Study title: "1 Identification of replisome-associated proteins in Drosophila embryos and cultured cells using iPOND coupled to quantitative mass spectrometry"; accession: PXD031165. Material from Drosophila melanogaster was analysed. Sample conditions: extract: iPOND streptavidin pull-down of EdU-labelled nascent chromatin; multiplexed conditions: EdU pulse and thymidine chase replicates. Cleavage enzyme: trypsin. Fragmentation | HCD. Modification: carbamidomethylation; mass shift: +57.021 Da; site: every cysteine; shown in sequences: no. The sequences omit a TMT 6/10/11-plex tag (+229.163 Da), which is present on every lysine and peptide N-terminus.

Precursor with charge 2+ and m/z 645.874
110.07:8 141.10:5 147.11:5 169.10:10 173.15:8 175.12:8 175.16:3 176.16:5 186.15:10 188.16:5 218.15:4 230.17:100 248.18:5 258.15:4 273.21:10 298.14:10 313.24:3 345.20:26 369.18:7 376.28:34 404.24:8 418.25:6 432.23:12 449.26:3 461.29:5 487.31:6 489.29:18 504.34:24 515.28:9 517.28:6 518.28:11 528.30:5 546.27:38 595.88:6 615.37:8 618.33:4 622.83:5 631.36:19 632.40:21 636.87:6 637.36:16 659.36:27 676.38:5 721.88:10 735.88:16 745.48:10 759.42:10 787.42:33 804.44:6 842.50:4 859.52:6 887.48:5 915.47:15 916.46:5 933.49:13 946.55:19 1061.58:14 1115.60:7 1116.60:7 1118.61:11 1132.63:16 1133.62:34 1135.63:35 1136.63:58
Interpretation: DSNLQQK
Confidence: confident, 99%
Elemental formula: C49[13C]8H97N13[15N]2O18
Intensity explained: 52%
Protein: E3 SUMO-protein ligase NSE2 (cerv, Q9VXT3)
Protein positions: 200-206
Taxon: Drosophila melanogaster
Measured neutral mass: 1289.733 Da
Stretches of unproven order: none
Peak annotations: cleaved tag at 230.17, b3+ at 546.27, y1+ at 376.28, b5+ at 787.42, b4+ at 659.36, b1+ at 345.20, y2+ at 504.34, y3+ at 632.40, y6+ at 946.55, a4+ at 631.36, parent-NH3++ at 637.36, b6+ at 915.47, b2+ at 432.23, a3+ at 518.28, y4+ at 745.48, a5+ at 759.42, y3-NH3+ at 615.37, a2+ at 404.24, y5+ at 859.52, y2-NH3+ at 487.31, parent-H2O++ at 636.87, a6+ at 887.48, y5-NH3+ at 842.50